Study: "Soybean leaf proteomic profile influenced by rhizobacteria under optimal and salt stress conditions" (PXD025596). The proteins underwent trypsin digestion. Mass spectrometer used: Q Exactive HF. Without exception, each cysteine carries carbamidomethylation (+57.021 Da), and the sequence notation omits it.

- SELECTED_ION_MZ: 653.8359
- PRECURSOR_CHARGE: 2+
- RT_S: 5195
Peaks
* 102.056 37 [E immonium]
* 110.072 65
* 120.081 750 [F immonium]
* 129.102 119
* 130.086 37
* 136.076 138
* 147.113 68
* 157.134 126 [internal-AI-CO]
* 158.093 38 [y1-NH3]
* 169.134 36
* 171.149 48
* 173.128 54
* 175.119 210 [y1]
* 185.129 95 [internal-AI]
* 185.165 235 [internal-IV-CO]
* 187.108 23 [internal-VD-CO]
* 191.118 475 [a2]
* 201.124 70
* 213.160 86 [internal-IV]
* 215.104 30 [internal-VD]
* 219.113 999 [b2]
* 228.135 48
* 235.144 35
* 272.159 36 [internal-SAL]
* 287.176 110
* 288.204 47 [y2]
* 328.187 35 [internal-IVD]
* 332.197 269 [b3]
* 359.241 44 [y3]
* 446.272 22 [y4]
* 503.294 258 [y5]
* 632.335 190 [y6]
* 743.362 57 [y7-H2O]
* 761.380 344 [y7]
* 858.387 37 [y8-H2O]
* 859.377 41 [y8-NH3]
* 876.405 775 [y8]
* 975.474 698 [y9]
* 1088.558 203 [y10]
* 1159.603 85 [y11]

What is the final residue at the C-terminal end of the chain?
That is arginine (R).

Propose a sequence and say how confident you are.
FAIVDEEGSALR
Chance of being right: 99%

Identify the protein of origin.
Soyasaponin III rhamnosyltransferase (GmSGT3, D4Q9Z5), residues 425 to 436 (other genes whose proteins hold it: 2).

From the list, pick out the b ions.
b2 and b3.

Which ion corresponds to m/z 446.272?
For m/z 446.272, the assignment is y4: the last 4 residues (SALR), charge 1+.

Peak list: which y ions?
y1, y2, y3, y4, y5, y6, y7, y8, y9, y10 and y11.